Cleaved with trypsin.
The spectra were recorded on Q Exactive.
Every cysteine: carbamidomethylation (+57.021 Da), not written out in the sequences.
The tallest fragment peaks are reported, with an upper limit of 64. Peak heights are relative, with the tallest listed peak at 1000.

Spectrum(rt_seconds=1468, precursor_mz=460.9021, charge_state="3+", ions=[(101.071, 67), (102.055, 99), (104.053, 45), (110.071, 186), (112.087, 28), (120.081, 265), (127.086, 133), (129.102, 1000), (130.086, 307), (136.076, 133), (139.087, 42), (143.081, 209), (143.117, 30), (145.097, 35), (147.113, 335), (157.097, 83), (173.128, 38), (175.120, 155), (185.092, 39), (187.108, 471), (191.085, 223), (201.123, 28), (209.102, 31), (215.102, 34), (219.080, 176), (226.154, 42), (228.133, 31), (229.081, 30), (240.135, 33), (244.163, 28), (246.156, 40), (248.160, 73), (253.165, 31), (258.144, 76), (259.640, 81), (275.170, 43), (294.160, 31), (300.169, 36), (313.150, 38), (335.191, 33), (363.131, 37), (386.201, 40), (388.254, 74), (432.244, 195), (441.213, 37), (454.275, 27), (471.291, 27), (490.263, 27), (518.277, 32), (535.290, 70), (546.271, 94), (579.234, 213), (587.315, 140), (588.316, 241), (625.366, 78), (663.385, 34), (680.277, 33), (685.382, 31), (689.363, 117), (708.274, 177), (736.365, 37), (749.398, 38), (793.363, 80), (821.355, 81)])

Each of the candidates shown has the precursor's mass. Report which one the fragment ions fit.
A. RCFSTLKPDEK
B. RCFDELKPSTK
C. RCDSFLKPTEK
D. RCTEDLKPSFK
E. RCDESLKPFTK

RCFDELKPSTK, choice B. A count of matched b and y ions gives 1 for A, 7 for B, 1 for C, 1 for D and 2 for E.

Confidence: high, 99%
Explained peaks: 129.102 [y1-H2O+], 147.113 [y1+], 130.086 [y1-NH3+], 120.081 [immonium F], 579.234 [b4+], 432.244 [y4+], 708.274 [b5+], 102.055 [immonium E], 821.355 [b6+], 793.363 [a6+], 248.160 [y2+], 680.277 [a5+], 335.191 [y3+], 112.087 [immonium R-NH3]